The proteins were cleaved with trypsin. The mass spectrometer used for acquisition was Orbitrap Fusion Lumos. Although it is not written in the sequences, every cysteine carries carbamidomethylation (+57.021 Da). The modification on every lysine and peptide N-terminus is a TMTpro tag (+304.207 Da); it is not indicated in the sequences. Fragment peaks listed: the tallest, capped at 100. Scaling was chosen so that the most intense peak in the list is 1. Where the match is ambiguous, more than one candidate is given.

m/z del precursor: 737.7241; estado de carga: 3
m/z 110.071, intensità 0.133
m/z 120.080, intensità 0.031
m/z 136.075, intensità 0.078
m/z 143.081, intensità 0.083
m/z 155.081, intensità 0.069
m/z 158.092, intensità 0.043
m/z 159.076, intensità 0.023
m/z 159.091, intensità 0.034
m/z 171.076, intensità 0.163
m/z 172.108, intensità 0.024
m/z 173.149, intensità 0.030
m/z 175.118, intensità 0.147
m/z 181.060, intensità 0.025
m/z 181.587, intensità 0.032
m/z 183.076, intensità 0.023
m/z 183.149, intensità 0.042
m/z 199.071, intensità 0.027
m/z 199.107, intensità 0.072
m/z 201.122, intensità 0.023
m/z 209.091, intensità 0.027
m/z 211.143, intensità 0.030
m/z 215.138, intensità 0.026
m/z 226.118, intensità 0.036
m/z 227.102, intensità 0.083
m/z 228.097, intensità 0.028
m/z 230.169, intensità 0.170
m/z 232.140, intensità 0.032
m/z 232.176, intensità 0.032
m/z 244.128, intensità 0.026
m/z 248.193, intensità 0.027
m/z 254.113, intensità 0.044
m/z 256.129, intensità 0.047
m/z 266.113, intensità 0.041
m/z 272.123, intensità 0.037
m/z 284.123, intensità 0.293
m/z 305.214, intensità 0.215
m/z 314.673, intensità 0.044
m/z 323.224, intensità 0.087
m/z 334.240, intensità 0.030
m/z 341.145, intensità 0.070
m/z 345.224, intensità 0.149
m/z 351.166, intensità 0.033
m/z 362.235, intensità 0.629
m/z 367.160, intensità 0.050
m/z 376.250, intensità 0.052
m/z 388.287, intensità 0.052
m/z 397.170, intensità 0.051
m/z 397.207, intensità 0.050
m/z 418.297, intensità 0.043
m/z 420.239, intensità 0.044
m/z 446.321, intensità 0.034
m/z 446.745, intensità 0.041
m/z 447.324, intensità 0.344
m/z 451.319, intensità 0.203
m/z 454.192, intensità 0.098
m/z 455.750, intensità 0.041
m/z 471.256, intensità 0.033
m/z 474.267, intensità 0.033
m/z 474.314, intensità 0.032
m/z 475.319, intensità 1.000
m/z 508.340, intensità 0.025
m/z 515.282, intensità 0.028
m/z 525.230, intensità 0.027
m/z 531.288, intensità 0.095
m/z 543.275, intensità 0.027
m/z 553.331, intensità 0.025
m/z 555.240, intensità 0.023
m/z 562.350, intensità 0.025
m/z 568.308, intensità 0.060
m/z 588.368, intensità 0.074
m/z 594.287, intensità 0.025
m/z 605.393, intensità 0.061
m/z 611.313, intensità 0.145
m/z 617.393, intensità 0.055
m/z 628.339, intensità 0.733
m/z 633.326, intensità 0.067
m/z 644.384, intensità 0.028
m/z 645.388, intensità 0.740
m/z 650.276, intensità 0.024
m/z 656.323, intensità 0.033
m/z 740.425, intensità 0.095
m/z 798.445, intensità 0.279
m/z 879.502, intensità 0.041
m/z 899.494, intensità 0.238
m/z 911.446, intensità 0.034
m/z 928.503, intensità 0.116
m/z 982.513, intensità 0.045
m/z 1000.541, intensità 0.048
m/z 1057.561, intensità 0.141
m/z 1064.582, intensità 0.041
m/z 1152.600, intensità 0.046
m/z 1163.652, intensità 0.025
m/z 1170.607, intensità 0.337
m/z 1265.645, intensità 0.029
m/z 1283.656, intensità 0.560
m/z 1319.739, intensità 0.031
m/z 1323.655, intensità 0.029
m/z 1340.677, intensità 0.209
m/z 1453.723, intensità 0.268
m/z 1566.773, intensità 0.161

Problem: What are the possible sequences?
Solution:
* GIP[Oxidation]GP[Oxidation]P[Oxidation]GP[Oxidation]P[Oxidation]GTTGLPGELGR, 0.90

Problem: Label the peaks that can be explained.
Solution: 143.081 = internal-P[Oxidation]G-CO; 155.081 = internal-PG; 158.092 = y1-NH3; 159.076 = internal-GT; 171.076 = internal-P[Oxidation]G; 175.118 = y1; 183.149 = internal-LP-CO; 199.107 = internal-P[Oxidation]P[Oxidation]-CO; 211.143 = internal-LP; 227.102 = internal-P[Oxidation]P[Oxidation]; 232.140 = y2; 254.113 = internal-P[Oxidation]GT-H2O; 272.123 = internal-P[Oxidation]GT; 284.123 = internal-P[Oxidation]GP[Oxidation]; 305.214 = tag ion; 314.673 = y6 2+; 334.240 = a1; 341.145 = internal-GP[Oxidation]P[Oxidation]G; 345.224 = y3; 362.235 = b1; 397.170 = internal-P[Oxidation]GP[Oxidation]P[Oxidation]; 397.207 = internal-IP[Oxidation]GP[Oxidation]; 447.324 = a2; 454.192 = internal-P[Oxidation]GP[Oxidation]P[Oxidation]G; 474.267 = y4; 475.319 = b2; 531.288 = y5; 543.275 = internal-P[Oxidation]GTTGL; 555.240 = internal-P[Oxidation]GP[Oxidation]P[Oxidation]GT; 588.368 = b3; 611.313 = y6-NH3; 617.393 = a4; 628.339 = y6; 633.326 = y13-H2O 2+; 645.388 = b4; 740.425 = b5-H2O; 798.445 = y8; 899.494 = y9; 928.503 = b7; 1000.541 = y10; 1057.561 = y11; 1152.600 = y12-H2O; 1170.607 = y12; 1265.645 = y13-H2O; 1283.656 = y13; 1323.655 = y14-NH3; 1340.677 = y14; 1453.723 = y15; 1566.773 = y16

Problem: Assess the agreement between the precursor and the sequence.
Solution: Theoretical m/z = 737.7241, thus error = 0.0 ppm.

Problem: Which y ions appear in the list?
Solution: y1, y2, y3, y4, y5, y6, y8, y9, y10, y11, y12, y13, y14, y15 and y16.

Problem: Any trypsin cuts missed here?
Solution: None.